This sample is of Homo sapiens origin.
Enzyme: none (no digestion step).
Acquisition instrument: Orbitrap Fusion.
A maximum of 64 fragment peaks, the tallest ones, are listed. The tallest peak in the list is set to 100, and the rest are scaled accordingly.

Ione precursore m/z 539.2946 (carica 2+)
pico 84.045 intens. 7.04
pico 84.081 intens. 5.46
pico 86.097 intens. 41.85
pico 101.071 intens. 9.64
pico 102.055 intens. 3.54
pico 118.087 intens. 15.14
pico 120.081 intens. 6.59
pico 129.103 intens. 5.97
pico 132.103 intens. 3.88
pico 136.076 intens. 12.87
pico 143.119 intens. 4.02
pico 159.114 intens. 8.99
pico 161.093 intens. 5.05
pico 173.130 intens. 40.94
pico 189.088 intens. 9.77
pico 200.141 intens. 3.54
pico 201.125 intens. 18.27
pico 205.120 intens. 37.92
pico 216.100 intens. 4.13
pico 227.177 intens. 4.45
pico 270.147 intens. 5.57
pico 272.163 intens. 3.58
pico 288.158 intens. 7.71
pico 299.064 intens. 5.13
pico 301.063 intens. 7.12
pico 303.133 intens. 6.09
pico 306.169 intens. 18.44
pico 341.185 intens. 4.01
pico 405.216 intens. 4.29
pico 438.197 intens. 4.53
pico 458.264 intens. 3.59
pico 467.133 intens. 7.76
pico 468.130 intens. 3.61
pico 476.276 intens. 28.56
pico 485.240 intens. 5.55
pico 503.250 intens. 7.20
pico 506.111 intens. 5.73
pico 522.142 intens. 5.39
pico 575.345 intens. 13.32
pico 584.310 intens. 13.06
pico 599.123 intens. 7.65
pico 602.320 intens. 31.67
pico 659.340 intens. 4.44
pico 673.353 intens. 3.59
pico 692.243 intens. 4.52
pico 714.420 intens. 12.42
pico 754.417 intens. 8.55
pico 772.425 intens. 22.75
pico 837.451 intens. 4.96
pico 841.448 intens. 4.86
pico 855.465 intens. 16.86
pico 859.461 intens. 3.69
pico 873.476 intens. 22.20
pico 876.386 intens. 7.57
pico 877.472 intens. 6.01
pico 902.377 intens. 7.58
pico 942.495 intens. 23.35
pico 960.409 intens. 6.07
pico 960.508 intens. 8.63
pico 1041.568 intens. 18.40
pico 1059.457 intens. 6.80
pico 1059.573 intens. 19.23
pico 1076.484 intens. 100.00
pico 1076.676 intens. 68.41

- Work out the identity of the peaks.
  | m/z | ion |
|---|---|
| 118.087 | y1 +V |
| 205.120 | y2 +S |
| 306.169 | y3 +T |
| 476.276 | y5 +GL |
| 575.345 | y6 +V |
| 877.472 | y9 +SSQ |
| 201.125 | b2 +SL |
| 288.158 | b3 +S |
| 503.250 | b5 +SQ |
| 602.320 | b6 +V |
| 659.340 | b7 +G |
| 772.425 | b8 +L |
| 873.476 | b9 +T |
| 960.508 | b10 +S |
| 458.264 | y5-H2O |
| 859.461 | y9-H2O |
| 270.147 | b3-H2O |
| 485.240 | b5-H2O |
| 584.310 | b6-H2O |
| 754.417 | b8-H2O |
| 855.465 | b9-H2O |
| 942.495 | b10-H2O |
| 173.130 | a2 |
| 161.093 | internal TS-CO |
| 189.088 | internal TS |
| 216.100 | internal SQ |
| 272.163 | internal GLT |
| 303.133 | internal SSQ |
| 84.045 | immonium Q-NH3 |
| 86.097 | immonium L/I |
| 101.071 | immonium Q |

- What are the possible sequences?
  {"SLSSQVGLTSV": "99%"}

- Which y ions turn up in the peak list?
  y1, y2, y3, y5, y6 and y9.

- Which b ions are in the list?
  b2, b3, b5, b6, b7, b8, b9 and b10.

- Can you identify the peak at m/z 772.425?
  The peak at m/z 772.425 belongs to b8, i.e. the first 8 residues (SLSSQVGL), charge 1+.

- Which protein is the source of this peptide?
  Kinesin-like protein KIF1B (KIF1B, O60333), residues 447 to 457.